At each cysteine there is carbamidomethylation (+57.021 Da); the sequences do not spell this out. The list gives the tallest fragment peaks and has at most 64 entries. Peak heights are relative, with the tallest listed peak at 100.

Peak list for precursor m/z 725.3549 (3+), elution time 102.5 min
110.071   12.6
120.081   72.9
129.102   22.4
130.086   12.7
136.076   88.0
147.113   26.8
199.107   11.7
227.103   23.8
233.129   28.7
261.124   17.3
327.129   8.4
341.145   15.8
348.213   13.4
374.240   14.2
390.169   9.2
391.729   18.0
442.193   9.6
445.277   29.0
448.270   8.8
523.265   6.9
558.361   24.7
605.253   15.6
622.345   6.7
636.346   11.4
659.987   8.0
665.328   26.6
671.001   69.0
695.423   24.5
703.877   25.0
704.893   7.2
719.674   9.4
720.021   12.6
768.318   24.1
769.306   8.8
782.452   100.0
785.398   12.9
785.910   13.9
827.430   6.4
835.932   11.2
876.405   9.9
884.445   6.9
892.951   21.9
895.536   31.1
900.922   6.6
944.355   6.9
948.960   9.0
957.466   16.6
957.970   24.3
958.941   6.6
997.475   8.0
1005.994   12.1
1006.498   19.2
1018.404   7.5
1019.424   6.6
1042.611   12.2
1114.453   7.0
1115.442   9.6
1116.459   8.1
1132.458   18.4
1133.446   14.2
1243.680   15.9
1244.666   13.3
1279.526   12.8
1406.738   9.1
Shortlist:
- YPENTYYSNFISHLANIK, probability 99%
Chemical formula: C101H144N24O30
Error: -2.4 ppm
Protein: Carbonic anhydrase 6 (CA6, P23280)
Position in protein: 171-188
Neutral mass: 2173.043 Da
Stretches of unproven order: N16-I17
Ion assignments:
110.071   12.6 H immonium
120.081   72.9 F immonium
129.102   22.4 y1-H2O
130.086   12.7 y1-NH3
136.076   88.0 Y immonium
147.113   26.8 y1
199.107   11.7 PE-CO internal
227.103   23.8 PE internal
233.129   28.7 a2
261.124   17.3 b2
327.129   8.4 ?
341.145   15.8 PEN internal
348.213   13.4 y6²⁺
374.240   14.2 y3
390.169   9.2 b3
391.729   18.0 y7²⁺
442.193   9.6 PENT internal
445.277   29.0 y4
448.270   8.8 y8²⁺
523.265   6.9 ?
558.361   24.7 y5
605.253   15.6 b5
622.345   6.7 y11²⁺
636.346   11.4 ?
659.987   8.0 ?
665.328   26.6 ?
671.001   69.0 y17³⁺
695.423   24.5 y6
703.877   25.0 y12²⁺
704.893   7.2 ?
719.674   9.4 precursor-NH3³⁺
720.021   12.6 ?
768.318   24.1 b6
769.306   8.8 ?
782.452   100.0 y7
785.398   12.9 y13²⁺
785.910   13.9 ?
827.430   6.4 ?
835.932   11.2 y14²⁺
876.405   9.9 ?
884.445   6.9 y15-NH3²⁺
892.951   21.9 y15²⁺
895.536   31.1 y8
900.922   6.6 b15²⁺
944.355   6.9 ?
948.960   9.0 y16-NH3²⁺
957.466   16.6 y16²⁺
957.970   24.3 y16²⁺ M+1
958.941   6.6 ?
997.475   8.0 y17-NH3²⁺
1005.994   12.1 y17²⁺
1006.498   19.2 y17²⁺ M+1
1018.404   7.5 b8
1019.424   6.6 ?
1042.611   12.2 y9
1114.453   7.0 b9-H2O
1115.442   9.6 b9-NH3
1116.459   8.1 ?
1132.458   18.4 b9
1133.446   14.2 ?
1243.680   15.9 y11
1244.666   13.3 ?
1279.526   12.8 b10
1406.738   9.1 y12

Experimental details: The sample comes from Homo sapiens. Fragmentation | HCD.